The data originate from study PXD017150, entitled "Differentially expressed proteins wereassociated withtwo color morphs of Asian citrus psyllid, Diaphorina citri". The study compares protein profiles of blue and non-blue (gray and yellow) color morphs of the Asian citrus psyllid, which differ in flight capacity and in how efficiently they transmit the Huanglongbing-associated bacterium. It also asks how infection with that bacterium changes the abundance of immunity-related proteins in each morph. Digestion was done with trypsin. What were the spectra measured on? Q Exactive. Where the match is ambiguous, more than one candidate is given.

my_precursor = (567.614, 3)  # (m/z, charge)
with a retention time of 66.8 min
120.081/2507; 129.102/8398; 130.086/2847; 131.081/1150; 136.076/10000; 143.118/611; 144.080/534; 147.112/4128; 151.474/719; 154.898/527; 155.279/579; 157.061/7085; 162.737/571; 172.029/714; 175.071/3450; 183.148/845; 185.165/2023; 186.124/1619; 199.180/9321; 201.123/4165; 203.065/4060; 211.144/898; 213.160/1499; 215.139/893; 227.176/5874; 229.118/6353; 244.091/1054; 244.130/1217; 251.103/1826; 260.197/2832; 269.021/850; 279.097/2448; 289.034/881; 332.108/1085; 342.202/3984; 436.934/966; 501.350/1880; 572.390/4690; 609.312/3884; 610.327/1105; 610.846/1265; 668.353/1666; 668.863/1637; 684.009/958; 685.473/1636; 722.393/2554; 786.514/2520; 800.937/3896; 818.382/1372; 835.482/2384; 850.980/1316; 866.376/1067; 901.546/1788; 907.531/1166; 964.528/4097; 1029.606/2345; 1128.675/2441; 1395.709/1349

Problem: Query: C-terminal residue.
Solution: K, lysine.

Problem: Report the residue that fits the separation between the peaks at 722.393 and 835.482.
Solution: The step is 113.089; leucine or isoleucine (L/I) has residue mass 113.084 and matches it.

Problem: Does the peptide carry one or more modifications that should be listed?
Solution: Yes. Reportable: methylthio (MMTS) blocking on C11.

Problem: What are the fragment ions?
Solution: 147.11 is y1, 260.20 is y2, 609.31 is y5, 722.39 is y6, 835.48 is y7, 964.53 is y8, 610.85 is y11++, 668.35 is y12++, 203.07 is b2, 129.10 is y1-H2O, 130.09 is y1-NH3, 175.07 is a2, 244.09 is int(DAG), 136.08 is Y immonium

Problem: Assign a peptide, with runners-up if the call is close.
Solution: SDYDAGKELLC(+45.99)TVLK (0.99)